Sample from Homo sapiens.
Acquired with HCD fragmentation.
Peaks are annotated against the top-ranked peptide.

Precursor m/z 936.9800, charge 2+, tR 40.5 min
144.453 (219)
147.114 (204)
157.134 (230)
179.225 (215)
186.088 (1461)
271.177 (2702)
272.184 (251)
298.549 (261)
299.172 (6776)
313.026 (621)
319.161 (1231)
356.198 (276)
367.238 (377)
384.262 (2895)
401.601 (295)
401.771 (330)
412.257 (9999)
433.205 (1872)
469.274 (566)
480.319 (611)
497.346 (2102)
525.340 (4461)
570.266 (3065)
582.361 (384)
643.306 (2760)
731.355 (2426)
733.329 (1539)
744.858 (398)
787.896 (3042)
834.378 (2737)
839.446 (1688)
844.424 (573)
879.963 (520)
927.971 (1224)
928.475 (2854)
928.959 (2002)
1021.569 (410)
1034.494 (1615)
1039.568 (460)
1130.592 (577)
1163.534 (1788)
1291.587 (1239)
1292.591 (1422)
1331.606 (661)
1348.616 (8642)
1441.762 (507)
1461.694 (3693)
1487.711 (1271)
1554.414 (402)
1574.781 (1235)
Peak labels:
147.114 → y1 +K
319.161 → y3 +GD
433.205 → y4 +N
570.266 → y5 +H
733.329 → y6 +Y
834.378 → y7 +T
1034.494 → y9 +SI
1163.534 → y10 +E
1291.587 → y11 +Q
1348.616 → y12 +G
1461.694 → y13 +I
731.355 → y13^2
1574.781 → y14 +I
787.896 → y14^2
879.963 → y16^2 +AI
186.088 → b3 +GGA
299.172 → b4 +I
412.257 → b5 +I
525.340 → b6 +I
582.361 → b7 +G
1039.568 → b11
1021.569 → b11-H2O
271.177 → a4
384.262 → a5
497.346 → a6
927.971 → parent-H2O^2
928.475 → parent-NH3^2
1292.591 → y11 iso1
Top candidate: GGAIIIGQESITYHNGDK
Certainty: very strong, 99%
Other candidates: -
Mods: none | Elemental formula: C81H129N23O28 | Theoretical neutral mass: 1871.9377 Da | Error: +4.1 ppm | Matched intensity: 83% | From protein: DNA damage-binding protein 1 (DDB1, Q16531) | Residues: 227-244 | Taxon: Homo sapiens | Observed mass: 1871.945 Da | Residues whose order the peaks leave open: S10-I11, G16-D17